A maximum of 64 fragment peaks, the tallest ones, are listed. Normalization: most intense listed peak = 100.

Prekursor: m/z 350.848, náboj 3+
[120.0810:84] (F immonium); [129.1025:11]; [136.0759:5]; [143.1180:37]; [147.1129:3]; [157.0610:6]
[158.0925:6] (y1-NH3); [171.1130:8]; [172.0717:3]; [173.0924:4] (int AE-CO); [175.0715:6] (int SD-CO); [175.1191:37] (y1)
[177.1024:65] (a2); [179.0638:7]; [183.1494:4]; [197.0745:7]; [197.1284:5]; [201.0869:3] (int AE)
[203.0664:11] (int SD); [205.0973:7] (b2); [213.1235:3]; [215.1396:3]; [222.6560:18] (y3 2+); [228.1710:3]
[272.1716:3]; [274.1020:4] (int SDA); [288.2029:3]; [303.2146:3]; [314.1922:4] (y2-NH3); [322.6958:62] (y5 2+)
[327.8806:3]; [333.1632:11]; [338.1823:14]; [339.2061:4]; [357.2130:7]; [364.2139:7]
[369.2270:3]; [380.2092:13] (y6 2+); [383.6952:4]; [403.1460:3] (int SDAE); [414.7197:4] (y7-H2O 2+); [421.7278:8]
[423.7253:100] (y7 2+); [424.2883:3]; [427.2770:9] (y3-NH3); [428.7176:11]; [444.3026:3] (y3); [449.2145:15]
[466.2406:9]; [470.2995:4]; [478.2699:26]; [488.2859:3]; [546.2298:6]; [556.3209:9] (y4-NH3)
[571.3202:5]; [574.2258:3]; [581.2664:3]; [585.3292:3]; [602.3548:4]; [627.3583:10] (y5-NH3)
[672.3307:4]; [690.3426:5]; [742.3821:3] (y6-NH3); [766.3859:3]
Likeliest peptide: GFSDAEIRR (almost certain)
Elemental formula: C44H71N15O15
Matched intensity: 62%
Cleavages seen: 5 of 8
Source protein: Chromodomain-helicase-DNA-binding protein 1 (CHD1, O14646)
Residues: 1125-1133
Protein's organism: Homo sapiens
Measured neutral mass: 1049.522 Da
Residues whose order the peaks leave open: G1-F2, A5-E6, I7-R8

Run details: The sample was obtained from Homo sapiens. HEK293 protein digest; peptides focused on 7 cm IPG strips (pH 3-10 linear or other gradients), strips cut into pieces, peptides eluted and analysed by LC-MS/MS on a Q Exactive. Sample details: run type: fraction series; strain: HEK293; material: cells; dose: 250 µg peptide; fraction: 05. Proteolysis was carried out with trypsin. Frag. method: HCD.